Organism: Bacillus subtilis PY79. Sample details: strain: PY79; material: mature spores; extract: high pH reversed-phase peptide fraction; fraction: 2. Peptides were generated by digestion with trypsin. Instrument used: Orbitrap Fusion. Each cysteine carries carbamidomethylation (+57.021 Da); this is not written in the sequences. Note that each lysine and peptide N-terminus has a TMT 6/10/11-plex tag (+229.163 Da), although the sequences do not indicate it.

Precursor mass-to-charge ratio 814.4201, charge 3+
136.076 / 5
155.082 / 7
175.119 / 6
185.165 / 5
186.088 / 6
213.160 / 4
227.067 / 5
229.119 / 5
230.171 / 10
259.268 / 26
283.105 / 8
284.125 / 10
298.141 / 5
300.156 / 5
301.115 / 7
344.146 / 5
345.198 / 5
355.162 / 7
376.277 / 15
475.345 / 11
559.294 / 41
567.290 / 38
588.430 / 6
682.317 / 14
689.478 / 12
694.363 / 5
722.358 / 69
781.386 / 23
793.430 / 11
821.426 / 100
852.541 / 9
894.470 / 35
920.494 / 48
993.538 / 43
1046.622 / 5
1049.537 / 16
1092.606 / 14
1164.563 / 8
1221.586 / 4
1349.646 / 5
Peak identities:
- 175.12: y1 +R
- 567.29: y5
- 682.32: y6 +D
- 781.39: y7 +V
- 894.47: y8 +I
- 993.54: y9 +V
- 1092.61: y10 +V
- 345.20: b1 +D
- 559.29: b3 +VD
- 722.36: b4 +Y
- 821.43: b5 +V
- 920.49: b6 +V
- 1049.54: b7 +E
- 1164.56: b8 +D
- 1221.59: b9 +G
- 1349.65: b10 +Q
- 694.36: a4
- 793.43: a5
- 185.17: internal VI-CO
- 186.09: internal GQ
- 213.16: internal VI
- 229.12: internal VE
- 301.12: internal DGQ
- 344.15: internal VED
- 136.08: immonium Y
- 230.17: whole tag
Possible peptides:
1. DVDYVVEDGQVVIVDSFTGR, 99%
Mods: only the fixed ones
Precursor error: +2.5 ppm
Intensity explained: 80%
Backbone bonds with an ion: 15 of 19
Taxon: Bacillus subtilis
Precursor neutral mass: 2440.238 Da